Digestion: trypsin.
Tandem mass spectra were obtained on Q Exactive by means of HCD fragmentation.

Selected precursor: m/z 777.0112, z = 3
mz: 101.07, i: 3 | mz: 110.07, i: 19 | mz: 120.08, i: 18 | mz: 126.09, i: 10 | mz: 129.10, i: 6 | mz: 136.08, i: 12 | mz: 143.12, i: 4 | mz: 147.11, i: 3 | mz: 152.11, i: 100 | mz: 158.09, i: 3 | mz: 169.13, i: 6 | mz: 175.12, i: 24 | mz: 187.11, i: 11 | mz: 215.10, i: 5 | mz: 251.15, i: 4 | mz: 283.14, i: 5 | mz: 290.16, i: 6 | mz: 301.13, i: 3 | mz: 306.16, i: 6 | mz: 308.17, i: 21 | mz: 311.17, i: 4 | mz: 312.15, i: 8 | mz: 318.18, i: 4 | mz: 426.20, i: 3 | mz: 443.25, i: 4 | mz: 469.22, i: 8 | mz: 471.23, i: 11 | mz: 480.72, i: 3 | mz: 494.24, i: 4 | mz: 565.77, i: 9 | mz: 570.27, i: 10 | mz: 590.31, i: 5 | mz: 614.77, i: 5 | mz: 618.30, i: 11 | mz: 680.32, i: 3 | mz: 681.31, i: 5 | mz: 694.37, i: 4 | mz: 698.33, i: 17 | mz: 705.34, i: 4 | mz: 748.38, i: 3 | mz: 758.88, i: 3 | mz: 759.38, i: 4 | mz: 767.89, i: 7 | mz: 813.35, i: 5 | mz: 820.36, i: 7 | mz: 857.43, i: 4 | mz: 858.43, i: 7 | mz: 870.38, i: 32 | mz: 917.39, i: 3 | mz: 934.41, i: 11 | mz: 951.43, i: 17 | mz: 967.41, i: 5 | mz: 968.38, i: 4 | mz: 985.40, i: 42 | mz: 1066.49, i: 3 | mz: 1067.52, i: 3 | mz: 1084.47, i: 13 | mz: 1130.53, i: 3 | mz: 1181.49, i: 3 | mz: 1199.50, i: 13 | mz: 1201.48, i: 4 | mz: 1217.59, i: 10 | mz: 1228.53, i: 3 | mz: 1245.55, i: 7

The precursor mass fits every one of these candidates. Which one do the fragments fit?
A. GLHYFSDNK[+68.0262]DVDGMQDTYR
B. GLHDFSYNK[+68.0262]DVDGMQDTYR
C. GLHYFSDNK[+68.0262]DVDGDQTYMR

Option C.

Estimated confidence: 0.90
Interpreted peaks:
| m/z | ion |
|---|---|
| 985.40 | y8 |
| 870.38 | y7 |
| 175.12 | y1 |
| 308.17 | b3 |
| 110.07 | immonium H |
| 120.08 | immonium F |
| 698.33 | y5 |
| 1084.47 | y9 |
| 1199.50 | y10 |
| 136.08 | immonium Y |
| 934.41 | b8 |
| 471.23 | b4 |
| 187.11 | internal DV-CO |
| 618.30 | b5 |
| 570.27 | y4 |
| 565.77 | b9(2+) |
| 469.22 | y3 |
| 312.15 | internal K[+68.0262]D |
| 1245.55 | b10 |
| 820.36 | b7 |
| 306.16 | y2 |
| 290.16 | b3-H2O |
| 681.31 | y5-NH3 |
| 813.35 | y6 |
| 590.31 | a5 |
| 215.10 | internal DV |
| 614.77 | b10-NH3(2+) |
| 251.15 | internal LH |
| 968.38 | y8-NH3 |
| 705.34 | b6 |
| 311.17 | internal NK[+68.0262] |
| 143.12 | a2 |
| 301.13 | internal HY |
| 101.07 | immonium Q |
| 426.20 | internal DNK[+68.0262] |
| 158.09 | y1-NH3 |
| 1181.49 | y10-H2O |
| 1228.53 | b10-NH3 |
| 1130.53 | b9 |
| 917.39 | b8-NH3 |
| 680.32 | y5-H2O |